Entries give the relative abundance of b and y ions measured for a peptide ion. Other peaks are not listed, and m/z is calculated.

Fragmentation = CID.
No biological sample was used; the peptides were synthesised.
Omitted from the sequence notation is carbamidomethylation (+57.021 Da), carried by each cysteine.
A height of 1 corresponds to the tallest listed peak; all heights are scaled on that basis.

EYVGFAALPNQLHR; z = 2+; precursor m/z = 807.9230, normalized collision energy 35
293.113=0.012 "b2"
312.178=0.031 "y2"
392.182=0.007 "b3"
425.262=0.023 "y3"
439.254=0.013 "y7++"
449.203=0.009 "b4"
474.772=0.005 "y8++"
510.291=0.015 "y9++"
553.320=0.014 "y4"
583.825=0.018 "y10++"
596.271=0.025 "b5"
612.336=0.129 "y11++"
661.870=0.077 "y12++"
667.309=0.067 "b6"
667.363=0.067 "y5"
738.346=0.101 "b7"
743.402=0.031 "y13++"
764.416=1.000 "y6"
851.430=0.145 "b8"
877.500=0.283 "y7"
948.483=0.273 "b9"
948.537=0.273 "y8"
1019.574=0.233 "y9"
1062.526=0.003 "b10"
1166.643=0.035 "y10"
1190.584=0.007 "b11"
1223.664=0.063 "y11"
1303.668=0.015 "b12"
1322.733=0.009 "y12"
1440.727=0.035 "b13"

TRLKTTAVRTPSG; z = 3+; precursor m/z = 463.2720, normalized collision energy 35
163.071=0.004 "y2"
186.124=0.009 "b3++"
250.171=0.024 "b4++"
258.156=0.077 "b2"
259.140=0.014 "y5++"
260.124=0.064 "y3"
300.695=0.134 "b5++"
344.193=0.045 "y7++"
351.219=0.097 "b6++"
361.172=0.048 "y4"
371.240=0.065 "b3"
386.737=0.069 "b7++"
394.717=0.149 "y8++"
436.272=0.407 "b8++"
445.241=0.416 "y9++"
499.335=1.000 "b4"
509.288=0.017 "y10++"
514.322=0.069 "b9++"
517.273=0.277 "y5"
564.846=0.121 "b10++"
565.830=0.077 "y11++"
600.383=0.082 "b5"
613.372=0.012 "b11++"
616.341=0.624 "y6"
656.888=0.136 "b12++"
687.378=0.598 "y7"
701.430=0.010 "b6"
772.468=0.011 "b7"
788.426=0.226 "y8"
871.536=0.006 "b8"
889.474=0.032 "y9"

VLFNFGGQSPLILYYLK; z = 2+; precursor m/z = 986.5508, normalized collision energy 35
360.228=0.016 "b3"
423.260=0.188 "y3"
474.271=0.064 "b4"
555.334=0.005 "y9++"
586.324=0.380 "y4"
619.363=0.004 "y10++"
621.340=0.146 "b5"
647.874=0.001 "y11++"
676.385=0.010 "y12++"
678.361=0.024 "b6"
699.408=0.594 "y5"
735.382=0.020 "b7"
749.919=0.065 "y13++"
806.940=0.105 "y14++"
812.492=0.125 "y6"
863.441=0.165 "b8"
925.576=0.023 "y7"
937.017=0.020 "y16++"
950.473=0.147 "b9"
1022.628=0.648 "y8"
1047.526=0.004 "b10"
1109.661=0.908 "y9"
1160.610=0.058 "b11"
1237.719=0.167 "y10"
1273.694=0.224 "b12"
1294.741=0.338 "y11"
1351.762=1.000 "y12"
1386.778=0.187 "b13"
1498.830=0.220 "y13"
1549.841=0.113 "b14"
1612.873=0.083 "y14"
1712.905=0.038 "b15"
1759.942=0.019 "y15"
1825.989=0.021 "b16"

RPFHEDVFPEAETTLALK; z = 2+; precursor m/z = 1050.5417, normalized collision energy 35
331.234=0.054 "y3"
401.230=0.016 "b3"
444.318=0.077 "y4"
488.271=0.003 "y9++"
538.288=0.039 "b4"
545.366=0.046 "y5"
563.277=0.012 "b9++"
610.332=0.004 "y11++"
627.799=0.101 "b10++"
646.413=0.170 "y6"
663.317=0.151 "b11++"
667.331=0.131 "b5"
717.380=0.004 "y13++"
727.839=0.450 "b12++"
775.456=0.069 "y7"
778.362=0.135 "b13++"
782.358=0.818 "b6"
828.886=0.167 "b14++"
846.493=0.233 "y8"
850.430=0.018 "y15++"
881.426=0.282 "b7"
885.428=0.675 "b15++"
923.965=0.005 "y16++"
972.491=0.056 "y17++"
975.536=0.018 "y9"
1028.495=1.000 "b8"
1072.589=0.380 "y10"
1125.548=0.020 "b9"
1219.657=0.162 "y11"
1254.590=0.322 "b10"
1318.725=0.634 "y12"
1325.627=0.145 "b11"
1433.752=0.131 "y13"
1454.670=0.314 "b12"
1555.718=0.045 "b13"
1562.795=0.033 "y14"
1656.765=0.044 "b14"
1699.854=0.071 "y15"
1769.849=0.195 "b15"
1840.886=0.146 "b16"
1846.922=0.374 "y16"
1943.975=0.026 "y17"
1953.970=0.040 "b17"

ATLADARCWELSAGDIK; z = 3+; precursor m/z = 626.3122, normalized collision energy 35
252.145=0.003 "y5++"
260.197=0.101 "y2"
286.176=0.023 "b3"
295.661=0.004 "y6++"
350.193=0.009 "b7++"
352.203=0.040 "y7++"
357.213=0.081 "b4"
375.224=0.026 "y3"
416.724=0.010 "y8++"
430.208=0.012 "b8++"
432.245=0.198 "y4"
472.240=0.039 "b5"
503.282=0.215 "y5"
509.764=0.178 "y9++"
523.248=0.115 "b9++"
543.277=0.047 "b6"
587.769=0.615 "b10++"
590.314=0.502 "y6"
644.311=0.256 "b11++"
667.830=0.080 "y11++"
687.827=0.183 "b12++"
699.378=0.034 "b7"
703.348=0.688 "y12++"
703.398=0.688 "y7"
723.346=0.112 "b13++"
751.856=0.078 "b14++"
760.862=0.564 "y13++"
796.380=0.851 "y14++"
809.370=0.143 "b15++"
832.441=0.163 "y8"
852.922=1.000 "y15++"
859.409=0.037 "b8"
865.912=0.066 "b16++"
903.446=0.049 "y16++"
1018.520=0.018 "y9"
1045.488=0.032 "b9"
1174.531=0.044 "b10"
1178.551=0.006 "y10"
1287.615=0.012 "b11"
1334.652=0.001 "y11"
1374.647=0.001 "b12"
1445.684=0.002 "b13"

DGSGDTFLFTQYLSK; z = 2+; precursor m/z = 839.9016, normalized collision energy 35
234.145=0.006 "y2"
260.088=0.013 "b3"
317.109=0.021 "b4"
347.229=0.071 "y3"
432.136=0.073 "b5"
500.279=0.003 "y8++"
510.292=0.230 "y4"
533.184=0.080 "b6"
624.337=0.016 "y10++"
638.351=0.189 "y5"
680.252=0.164 "b7"
681.851=0.019 "y11++"
710.361=0.046 "y12++"
739.398=0.658 "y6"
753.877=0.036 "y13++"
782.388=0.048 "y14++"
793.336=0.349 "b8"
886.467=1.000 "y7"
940.405=0.238 "b9"
999.551=0.735 "y8"
1041.452=0.091 "b10"
1146.619=0.389 "y9"
1169.511=0.108 "b11"
1247.667=0.211 "y10"
1332.574=0.087 "b12"
1362.694=0.047 "y11"
1419.715=0.046 "y12"
1445.658=0.155 "b13"
1506.747=0.001 "y13"
1532.690=0.057 "b14"

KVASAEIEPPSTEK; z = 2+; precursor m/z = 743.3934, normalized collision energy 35
228.171=0.012 "b2"
276.155=0.009 "y2"
299.208=0.026 "b3"
350.205=0.003 "b7++"
377.203=0.020 "y3"
386.240=0.015 "b4"
394.195=0.039 "y7++"
457.277=0.045 "b5"
463.253=0.035 "b9++"
464.235=0.026 "y4"
511.779=0.005 "b10++"
515.259=0.005 "y9++"
555.295=0.005 "b11++"
561.288=0.046 "y5"
586.320=0.093 "b6"
594.293=0.005 "y11++"
605.819=0.007 "b12++"
658.341=1.000 "y6"
670.341=0.020 "b13++"
679.346=0.038 "y13++"
699.404=0.194 "b7"
787.383=0.192 "y7"
828.446=0.546 "b8"
900.467=0.197 "y8"
925.499=0.024 "b9"
1022.552=0.014 "b10"
1029.510=0.198 "y9"
1100.547=0.114 "y10"
1109.584=0.025 "b11"
1187.579=0.133 "y11"
1210.631=0.027 "b12"
1258.616=0.270 "y12"
1339.674=0.055 "b13"
1357.685=0.096 "y13"

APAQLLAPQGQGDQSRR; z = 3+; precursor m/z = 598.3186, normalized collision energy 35
169.097=0.009 "b2"
175.119=0.009 "y1"
240.134=0.044 "b3"
273.659=0.087 "y4++"
331.172=0.002 "y5++"
331.220=0.002 "y2"
359.683=0.011 "y6++"
368.193=0.093 "b4"
418.252=0.004 "y3"
423.712=0.013 "y7++"
452.223=0.044 "y8++"
481.277=0.147 "b5"
516.253=0.020 "y9++"
546.311=0.090 "y4"
564.779=0.558 "y10++"
656.839=1.000 "y12++"
661.338=0.002 "y5"
665.398=0.077 "b7"
713.381=0.931 "y13++"
718.359=0.009 "y6"
762.451=0.009 "b8"
777.411=0.503 "y14++"
809.918=0.037 "b16++"
812.929=0.891 "y15++"
846.418=0.002 "y7"
861.456=0.023 "y16++"
890.509=0.006 "b9"
903.439=0.013 "y8"
947.531=0.007 "b10"
1075.589=0.005 "b11"
1128.550=0.002 "y10"
1247.638=0.025 "b13"

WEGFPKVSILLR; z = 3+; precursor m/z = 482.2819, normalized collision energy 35
175.119=0.012 "y1"
201.147=0.008 "y3++"
257.689=0.005 "y4++"
288.203=0.058 "y2"
301.205=0.008 "y5++"
316.129=0.128 "b2"
350.739=0.035 "y6++"
373.151=0.016 "b3"
373.187=0.016 "b6++"
401.287=0.065 "y3"
414.787=0.009 "y7++"
422.721=0.023 "b7++"
463.313=0.066 "y8++"
466.237=0.008 "b8++"
514.371=0.037 "y4"
520.219=0.010 "b4"
522.779=0.007 "b9++"
536.847=0.036 "y9++"
565.358=1.000 "y10++"
579.321=0.002 "b10++"
601.403=0.071 "y5"
617.272=0.006 "b5"
629.880=0.238 "y11++"
635.863=0.002 "b11++"
700.472=0.027 "y6"
745.367=0.013 "b6"
828.567=0.003 "y7"
844.435=0.003 "b7"
925.619=0.002 "y8"
931.467=0.002 "b8"
1044.551=0.002 "b9"
1157.635=0.001 "b10"

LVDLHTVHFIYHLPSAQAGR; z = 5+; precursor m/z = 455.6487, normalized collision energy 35
152.092=0.024 "y3++"
175.119=0.036 "y1"
213.160=0.116 "b2"
216.122=0.062 "y4++"
232.140=0.262 "y2"
251.640=0.019 "y5++"
289.668=0.024 "b5++"
295.156=0.004 "y6++"
303.178=1.000 "y3"
305.840=0.008 "b8+++"
328.187=0.115 "b3"
340.192=0.005 "b6++"
343.683=0.522 "y7++"
354.863=0.021 "b9+++"
367.193=0.004 "y10+++"
389.727=0.002 "b7++"
392.557=0.019 "b10+++"
400.225=0.038 "y8++"
404.888=0.001 "y11+++"
431.236=0.180 "y4"
441.271=0.009 "b4"
446.912=0.009 "b11+++"
458.256=0.011 "b8++"
492.598=0.341 "b12+++"
499.597=0.001 "y13+++"
502.273=0.036 "y5"
530.293=0.376 "b13+++"
531.790=0.027 "b9++"
532.620=0.207 "y14+++"
550.286=0.068 "y10++"
562.644=0.019 "b14+++"
566.302=0.075 "y15+++"
578.330=0.033 "b5"
588.332=0.030 "b10++"
589.305=0.041 "y6"
591.654=0.492 "b15+++"
606.828=0.142 "y11++"
611.988=0.020 "y16+++"
615.333=0.661 "b16+++"
649.683=0.022 "y17+++"
658.019=0.217 "b17+++"
669.864=0.028 "b11++"
679.377=0.005 "b6"
680.362=0.025 "y12++"
681.699=0.016 "b18+++"
686.358=0.055 "y7"
700.706=0.001 "b19+++"
738.393=0.366 "b12++"
778.446=0.007 "b7"
794.935=0.137 "b13++"
798.426=0.004 "y14++"
799.442=0.003 "y8"
848.950=0.001 "y15++"
915.505=0.002 "b8"
917.479=0.001 "y16++"
922.496=0.032 "b16++"
1175.657=0.002 "b10"
1338.720=0.002 "b11"

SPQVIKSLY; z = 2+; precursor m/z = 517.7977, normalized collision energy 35
182.081=0.593 "y1"
185.092=0.098 "b2"
295.165=0.113 "y2"
312.192=0.029 "y5++"
313.151=0.133 "b3"
327.203=0.008 "b6++"
361.726=0.057 "y6++"
370.719=0.033 "b7++"
382.197=0.065 "y3"
412.219=0.654 "b4"
425.755=0.362 "y7++"
427.261=0.155 "b8++"
474.282=0.564 "y8++"
510.292=0.469 "y4"
525.303=0.316 "b5"
623.376=1.000 "y5"
653.398=0.165 "b6"
722.445=0.610 "y6"
740.430=0.177 "b7"
850.503=0.302 "y7"
853.514=0.904 "b8"
947.556=0.001 "y8"